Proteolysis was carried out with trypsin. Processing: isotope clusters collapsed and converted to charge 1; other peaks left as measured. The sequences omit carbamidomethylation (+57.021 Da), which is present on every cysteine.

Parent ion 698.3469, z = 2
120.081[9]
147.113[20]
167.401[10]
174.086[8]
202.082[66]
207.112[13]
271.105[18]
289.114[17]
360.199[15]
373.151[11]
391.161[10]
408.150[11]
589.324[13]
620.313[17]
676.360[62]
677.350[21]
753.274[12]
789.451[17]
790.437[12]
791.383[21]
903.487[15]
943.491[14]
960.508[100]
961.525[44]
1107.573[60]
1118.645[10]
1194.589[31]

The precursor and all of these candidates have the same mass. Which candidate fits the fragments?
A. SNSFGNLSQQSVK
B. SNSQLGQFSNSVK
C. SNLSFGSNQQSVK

A fits best. b and y ions matched to peaks: 10 for A, 5 for B and 4 for C.

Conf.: 99%
Peaks accounted for:
147.11 → y1
589.32 → y5
676.36 → y6
789.45 → y7
903.49 → y8
960.51 → y9
1107.57 → y10
1194.59 → y11
202.08 → b2
289.11 → b3
943.49 → y9-NH3
271.11 → b3-H2O
174.09 → a2
120.08 → F immonium